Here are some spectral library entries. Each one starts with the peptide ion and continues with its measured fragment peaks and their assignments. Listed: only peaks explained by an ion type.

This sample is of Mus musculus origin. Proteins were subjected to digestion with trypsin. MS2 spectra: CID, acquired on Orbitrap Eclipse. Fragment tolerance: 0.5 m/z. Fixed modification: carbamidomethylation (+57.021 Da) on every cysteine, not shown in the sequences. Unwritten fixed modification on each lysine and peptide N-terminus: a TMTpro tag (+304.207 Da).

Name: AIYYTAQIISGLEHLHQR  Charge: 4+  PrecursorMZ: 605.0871
458.91 ... 30 b(5)^2
489.47 ... 20 b(2)
495.52 ... 27 y(8)^2 or y(13)-H2O^3
501.53 ... 7 y(13)^3
538.75 ... 8 y(9)^2
589.56 ... 16 y(15)^3
595.35 ... 49 y(10)^2
671.65 ... 10 b(9)^2
715.08 ... 6 b(10)^2
716.26 ... 100 y(12)^2
751.51 ... 26 y(13)^2
801.98 ... 28 y(14)^2
815.48 ... 15 b(4)
816.48 ... 7 b(4) iso1
883.84 ... 20 y(15)^2
Confidence: secure

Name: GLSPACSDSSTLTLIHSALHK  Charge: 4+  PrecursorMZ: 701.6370
451.37 ... 32 y(1)
499.15 ... 16 y(6)^2
542.73 ... 16 y(12)^3
555.57 ... 24 y(7)^2
562.67 ... 94 b(3)
571.62 ... 13 y(13)^3 or y(2)-NH3
612.20 ... 28 y(8)^2
638.94 ... 16 y(15)^3
662.71 ... 100 y(9)^2
675.51 ... 21 b(11)-H2O^2
692.50 ... 39 y(16)^3
719.23 ... 38 y(10)^2
748.39 ... 31 y(18)^3
769.72 ... 72 y(11)^2
813.04 ... 34 y(12)^2
856.52 ... 38 y(13)^2
890.53 ... 24 b(6)
914.44 ... 55 y(14)^2
957.89 ... 78 y(15)^2
Confidence: secure

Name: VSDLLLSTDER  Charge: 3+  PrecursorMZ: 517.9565
304.25 ... 16 y(2) or y(5)^2
360.70 ... 25 y(6)^2
416.98 ... 65 b(5)^2
419.30 ... 12 y(3)
473.49 ... 100 b(6)^2
507.89 ... 6 b(7)-H2O^2
558.38 ... 12 b(8)-H2O^2
567.41 ... 4 b(8)^2
606.35 ... 5 b(3)
607.49 ... 67 y(5)
615.95 ... 5 b(9)-H2O^2
719.48 ... 30 b(4)
720.52 ... 41 y(6)
832.61 ... 37 b(5)
Confidence: secure

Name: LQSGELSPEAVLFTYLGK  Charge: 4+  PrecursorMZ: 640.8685
451.58 ... 25 y(1)
452.66 ... 6 y(1) iso1
508.58 ... 100 y(2)
510.60 ... 85 b(7)^2
621.44 ... 10 y(3)
623.15 ... 11 y(8)^2
708.53 ... 8 b(11)^2
771.64 ... 42 y(11)^2
815.25 ... 15 y(12)^2
819.63 ... 13 b(5)
880.34 ... 14 b(14)-H2O^2
889.10 ... 12 b(14)^2
904.74 ... 6 a(6)
932.59 ... 7 b(6)
961.94 ... 23 b(15)-H2O^2
1019.60 ... 7 b(7)
Confidence: secure